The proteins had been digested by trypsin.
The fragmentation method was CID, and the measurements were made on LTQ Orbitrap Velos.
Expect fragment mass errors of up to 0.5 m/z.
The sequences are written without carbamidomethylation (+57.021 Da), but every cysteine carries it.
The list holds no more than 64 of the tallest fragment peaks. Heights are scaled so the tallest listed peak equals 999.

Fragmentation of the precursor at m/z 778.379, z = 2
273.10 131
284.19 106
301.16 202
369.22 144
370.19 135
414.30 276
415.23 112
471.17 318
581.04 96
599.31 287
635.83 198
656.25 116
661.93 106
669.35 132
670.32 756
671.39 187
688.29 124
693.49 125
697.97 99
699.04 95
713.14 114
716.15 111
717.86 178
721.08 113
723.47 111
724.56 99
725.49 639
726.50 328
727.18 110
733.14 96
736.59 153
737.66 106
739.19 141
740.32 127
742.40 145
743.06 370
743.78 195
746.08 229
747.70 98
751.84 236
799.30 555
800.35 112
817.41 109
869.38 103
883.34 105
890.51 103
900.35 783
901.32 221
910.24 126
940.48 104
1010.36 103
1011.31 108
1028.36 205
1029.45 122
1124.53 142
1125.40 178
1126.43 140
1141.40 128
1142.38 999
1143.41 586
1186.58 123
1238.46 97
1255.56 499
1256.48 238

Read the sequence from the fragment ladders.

Precursor at m/z 778.379 and 2+, hence neutral mass 1554.743 Da.

From the C-terminus, the y series, with water plus one proton (19.018) as its origin:
y(n) 471.17: +452.15 = an unresolved gap
y(n) 599.31: +128.14 = K/Q
y(n) 670.32: +71.01 = A
y(n) 799.30: +128.98 = E
y(n) 900.35: +101.05 = T
y(n) 1028.36: +128.01 = K/Q
y(n) 1142.38: +114.02 = N
y(n) 1255.56: +113.18 = L/I
Last y ion to whole peptide (MH+): 300.19 = possibly H + Y, or N + W

b fragments, read from the N-terminus, starting with one proton (1.007):
b2 301.16: +300.15 = possibly H + Y, or N + W
b3 414.30: +113.14 = L/I
b5 656.25: +241.95 = possibly E + L/I, or K/Q + N
b(n) 1186.58: +530.33 = an unresolved gap
What remains between the final b ion and the whole peptide (MH+, less water)? 351.16 = an unresolved gap

b 1186.58 plus y 471.17 differs from the neutral mass plus two protons by 100.99 = T

Reading, N- to C-terminus: [300.15]LN(K/Q)TEA(K/Q)T[351.16] (unresolved stretches are given as masses). L = Leu or Ile.

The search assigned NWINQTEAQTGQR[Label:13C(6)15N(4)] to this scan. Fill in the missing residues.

300.15: NW, 300.122 by calculation
351.16: GQR[Label:13C(6)15N(4)], 351.189 by calculation
Whole peptide: calculated 1554.741 Da, measured 1554.743.

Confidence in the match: near certain, 99%
Marked peaks: a(2) at 273.10, b(2) at 301.16, b(3) at 414.30, y(4) at 471.17, y(5) at 599.31, b(5) at 656.25, y(6) at 670.32, y(6) iso1 at 671.39, b(6)-H2O at 739.19, y(7) at 799.30, y(7) iso1 at 800.35, b(7)-NH3 at 869.38, y(8)-NH3 at 883.34, y(8) at 900.35, y(8) iso1 at 901.32, y(9) at 1028.36, y(9) iso1 at 1029.45, y(10)-NH3 at 1125.40, y(10)-NH3 iso1 at 1126.43, y(10) at 1142.38, y(10) iso1 at 1143.41, b(10) at 1186.58, y(11) at 1255.56, y(11) iso1 at 1256.48